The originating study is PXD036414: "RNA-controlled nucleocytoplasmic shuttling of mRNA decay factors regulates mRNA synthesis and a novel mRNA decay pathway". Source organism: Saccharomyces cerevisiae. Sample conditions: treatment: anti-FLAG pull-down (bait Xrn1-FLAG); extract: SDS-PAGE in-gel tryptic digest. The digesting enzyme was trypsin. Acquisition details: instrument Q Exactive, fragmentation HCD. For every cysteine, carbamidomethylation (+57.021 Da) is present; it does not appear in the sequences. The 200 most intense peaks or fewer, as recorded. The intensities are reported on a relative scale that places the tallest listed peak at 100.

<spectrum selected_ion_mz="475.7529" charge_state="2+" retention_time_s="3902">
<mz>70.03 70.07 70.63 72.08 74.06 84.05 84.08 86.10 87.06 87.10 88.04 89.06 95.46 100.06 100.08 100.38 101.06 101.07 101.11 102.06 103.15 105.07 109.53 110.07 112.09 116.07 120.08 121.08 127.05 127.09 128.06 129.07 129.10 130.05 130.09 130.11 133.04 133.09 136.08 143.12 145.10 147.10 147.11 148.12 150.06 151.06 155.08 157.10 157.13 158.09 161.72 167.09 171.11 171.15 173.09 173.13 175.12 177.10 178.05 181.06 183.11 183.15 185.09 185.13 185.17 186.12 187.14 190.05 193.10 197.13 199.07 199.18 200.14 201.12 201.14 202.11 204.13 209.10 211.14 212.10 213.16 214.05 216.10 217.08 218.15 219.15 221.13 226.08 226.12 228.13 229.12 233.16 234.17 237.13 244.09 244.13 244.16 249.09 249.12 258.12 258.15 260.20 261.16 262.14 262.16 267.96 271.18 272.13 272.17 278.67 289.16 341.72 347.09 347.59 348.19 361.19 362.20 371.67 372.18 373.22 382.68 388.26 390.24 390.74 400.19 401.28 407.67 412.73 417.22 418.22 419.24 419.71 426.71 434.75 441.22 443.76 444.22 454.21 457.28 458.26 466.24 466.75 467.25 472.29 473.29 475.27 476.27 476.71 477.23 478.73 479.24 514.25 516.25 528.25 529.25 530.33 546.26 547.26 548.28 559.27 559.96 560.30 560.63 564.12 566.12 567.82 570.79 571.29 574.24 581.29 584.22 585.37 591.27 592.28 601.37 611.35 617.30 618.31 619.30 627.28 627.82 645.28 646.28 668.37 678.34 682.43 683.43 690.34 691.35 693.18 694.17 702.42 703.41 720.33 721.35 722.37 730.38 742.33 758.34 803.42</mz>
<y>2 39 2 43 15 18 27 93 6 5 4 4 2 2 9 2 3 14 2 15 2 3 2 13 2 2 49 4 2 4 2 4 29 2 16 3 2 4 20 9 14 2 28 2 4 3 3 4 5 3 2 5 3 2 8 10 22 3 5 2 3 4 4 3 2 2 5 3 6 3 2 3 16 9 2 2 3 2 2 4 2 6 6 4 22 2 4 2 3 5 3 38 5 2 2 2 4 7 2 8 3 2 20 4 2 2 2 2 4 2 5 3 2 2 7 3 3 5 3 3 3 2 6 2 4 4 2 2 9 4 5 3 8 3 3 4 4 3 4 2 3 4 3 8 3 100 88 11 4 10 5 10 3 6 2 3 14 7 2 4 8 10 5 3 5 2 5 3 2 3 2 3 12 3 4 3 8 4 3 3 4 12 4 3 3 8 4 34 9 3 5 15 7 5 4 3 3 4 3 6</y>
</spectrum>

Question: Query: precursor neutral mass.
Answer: 949.491 Da, i.e. (m/z − 1.00728) × 2.

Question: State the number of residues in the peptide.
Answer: Its length is 9 residues.

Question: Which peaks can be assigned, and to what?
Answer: y1 +K (147.11) | y2 +G (204.13) | y4 +SG (348.19) | y6 +NE (591.27) | y8 +LV (803.42) | b2 +FL (261.16) | b6 (690.34) | y1-H2O (129.10) | y1-NH3 (130.09) | y2-H2O (186.12) | y3-NH3 (244.13) | y6-NH3 (574.24) | a2 (233.16) | prec-H2O^2 (466.75) | immonium V (72.08) | immonium E-H2O (84.05) | immonium K-NH3 (84.08) | immonium L/I (86.10) | immonium N (87.06) | immonium K (101.11) | immonium E (102.06) | immonium F (120.08) | immonium L/I M+1 (87.10) | immonium F M+1 (121.08) | y1-H2O M+1 (130.11) | y1 M+1 (148.12) | a2 M+1 (234.17) | b2 M+1 (262.16) | prec-H2O^2 M+1 (467.25) | y6 M+1 (592.28) | b6 M+1 (691.35)

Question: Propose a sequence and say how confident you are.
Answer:
- FLVNESGGK, probability 98%

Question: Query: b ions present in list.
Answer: b2 and b6.

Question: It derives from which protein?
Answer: ATP-dependent DNA helicase MPH1 (MPH1, P40562), residues 741 to 749.

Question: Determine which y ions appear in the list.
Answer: y1, y2, y4, y6 and y8.

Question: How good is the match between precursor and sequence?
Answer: theoretical_mz=475.7507; error=+4.6 ppm.